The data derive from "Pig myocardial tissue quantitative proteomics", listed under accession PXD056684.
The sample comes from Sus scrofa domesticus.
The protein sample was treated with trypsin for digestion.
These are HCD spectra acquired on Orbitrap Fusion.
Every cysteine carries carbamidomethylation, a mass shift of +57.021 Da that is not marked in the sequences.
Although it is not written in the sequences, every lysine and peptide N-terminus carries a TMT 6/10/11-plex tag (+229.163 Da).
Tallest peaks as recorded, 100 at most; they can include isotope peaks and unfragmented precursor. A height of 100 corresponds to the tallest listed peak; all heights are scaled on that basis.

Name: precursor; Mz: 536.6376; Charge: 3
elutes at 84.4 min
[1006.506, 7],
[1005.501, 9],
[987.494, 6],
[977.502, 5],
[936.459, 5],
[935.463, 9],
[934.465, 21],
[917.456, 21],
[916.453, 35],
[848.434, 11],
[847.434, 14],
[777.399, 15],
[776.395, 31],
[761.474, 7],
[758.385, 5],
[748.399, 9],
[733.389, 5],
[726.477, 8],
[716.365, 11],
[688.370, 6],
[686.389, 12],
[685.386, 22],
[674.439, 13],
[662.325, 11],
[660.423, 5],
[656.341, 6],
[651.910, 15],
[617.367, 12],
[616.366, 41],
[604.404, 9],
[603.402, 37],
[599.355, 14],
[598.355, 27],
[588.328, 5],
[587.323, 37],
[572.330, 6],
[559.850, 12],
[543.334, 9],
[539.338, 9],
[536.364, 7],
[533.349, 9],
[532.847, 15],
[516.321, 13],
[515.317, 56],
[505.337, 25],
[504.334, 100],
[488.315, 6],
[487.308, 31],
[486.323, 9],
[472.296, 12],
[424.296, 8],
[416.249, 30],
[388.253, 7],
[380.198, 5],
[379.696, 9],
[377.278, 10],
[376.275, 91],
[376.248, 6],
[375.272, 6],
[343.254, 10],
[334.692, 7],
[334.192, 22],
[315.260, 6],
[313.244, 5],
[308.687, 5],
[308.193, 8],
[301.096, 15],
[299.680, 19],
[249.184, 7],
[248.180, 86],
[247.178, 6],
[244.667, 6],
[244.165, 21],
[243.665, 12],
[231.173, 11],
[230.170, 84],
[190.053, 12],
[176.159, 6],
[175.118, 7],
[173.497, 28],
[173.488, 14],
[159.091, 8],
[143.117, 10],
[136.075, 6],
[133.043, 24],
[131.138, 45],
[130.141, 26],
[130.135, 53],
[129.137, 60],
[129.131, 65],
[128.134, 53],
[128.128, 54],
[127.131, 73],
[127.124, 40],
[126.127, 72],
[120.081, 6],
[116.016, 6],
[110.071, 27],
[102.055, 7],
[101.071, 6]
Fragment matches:
ion	m/z
y1	376.275
y2	504.334
y3	603.402
y4	674.439
y5	761.474
b1	416.249
b2	515.317
b3	616.366
b4	776.395
b5	847.434
b6	934.465
b7	1005.501
y2-H2O	486.323
y2-NH3	487.308
b3-H2O	598.355
b4-H2O	758.385
b6-H2O	916.453
b7-H2O	987.494
a1	388.253
a4	748.399
a7	977.502
immonium Q	101.071
immonium C(cam)	133.043
immonium W	159.091
whole tag	230.170
tag reporter	126.127
tag reporter	127.124
tag reporter	127.131
tag reporter	128.128
tag reporter	128.134
tag reporter	129.131
tag reporter	129.137
tag reporter	130.135
tag reporter	130.141
tag reporter	131.138
whole tag isotope	231.173
y1 isotope	377.278
y2-NH3 isotope	488.315
y2 isotope	505.337
b2 isotope	516.321
b3-H2O isotope	599.355
y3 isotope	604.404
b3 isotope	617.367
b4 isotope	777.399
b5 isotope	848.434
b6-H2O isotope	917.456
b6 isotope	935.463
b6 2nd isotope	936.459
b7 isotope	1006.506
Hits:
- WVTCASAVQK (99%)
Molecular formula: C66[13C]8H120N16[15N]2O19S; Theoretical neutral mass: 1606.8907 Da; Precursor mass error: +0.2 ppm; Explained intensity: 69%; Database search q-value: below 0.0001; Order not fixed by the main ion series: none